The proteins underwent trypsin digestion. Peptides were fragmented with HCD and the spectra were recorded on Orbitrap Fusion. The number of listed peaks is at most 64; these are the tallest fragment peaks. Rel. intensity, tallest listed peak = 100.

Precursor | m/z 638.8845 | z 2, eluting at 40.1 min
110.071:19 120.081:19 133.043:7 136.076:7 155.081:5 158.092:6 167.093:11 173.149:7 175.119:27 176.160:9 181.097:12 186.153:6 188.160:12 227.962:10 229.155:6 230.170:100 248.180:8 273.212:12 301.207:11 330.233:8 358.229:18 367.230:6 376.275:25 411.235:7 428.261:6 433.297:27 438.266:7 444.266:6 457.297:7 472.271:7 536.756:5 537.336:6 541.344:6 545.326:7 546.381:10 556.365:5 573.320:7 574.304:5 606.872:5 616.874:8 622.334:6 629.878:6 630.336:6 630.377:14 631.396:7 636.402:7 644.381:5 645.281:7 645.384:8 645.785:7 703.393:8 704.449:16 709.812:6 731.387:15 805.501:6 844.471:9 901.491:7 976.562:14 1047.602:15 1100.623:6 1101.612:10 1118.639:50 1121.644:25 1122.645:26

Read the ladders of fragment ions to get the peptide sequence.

Charge 2+ and m/z 638.8845 put the neutral mass of the precursor at 1275.754 Da.

y ions read from the C-terminal end; the starting point is water plus a proton (19.018):
y1 376.275: +357.257 = K(+229.16)
y2 433.297: +57.022 = G
y3 546.381: +113.084 = L/I
y5 704.449: +158.068 = a gap that fits A + S, or G + T (order open)
y6 805.501: +101.052 = T
y8 976.562: +171.061 = a gap that fits G + N (order open)
Between the last y ion and the whole peptide (MH+): 300.20 = A with the terminal +229.16

We read the b series from the N-terminus, starting from a proton (1.007):
b1 301.207: +300.200 = A with the terminal +229.16
b2 358.229: +57.022 = G
b3 472.271: +114.042 = N
b4 573.320: +101.049 = T
b5 630.336: +57.016 = G
b6 731.387: +101.051 = T
b7 844.471: +113.084 = L/I
b8 901.491: +57.020 = G
Interval from the last b ion to the full peptide (MH+ less H2O): 357.26 = K(+229.16)

Spectrum assigned to [+229.1629]-AGNTGTLGK[+229.1629] (calc. 1275.755 Da). Caveat: nothing in these steps tells L from I.

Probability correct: 0.99
Explained peaks: 230.170 [intact tag] | 273.212 [a1] | 301.207 [b1] | 330.233 [a2] | 358.229 [b2] | 376.275 [y1] | 433.297 [y2] | 472.271 [b3] | 545.326 [a4] | 546.381 [y3] | 573.320 [b4] | 629.878 [p-H2O++] | 630.336 [b5] | 630.377 [p-NH3++] | 703.393 [a6] | 704.449 [y5] | 731.387 [b6] | 805.501 [y6] | 844.471 [b7] | 901.491 [b8] | 976.562 [y8]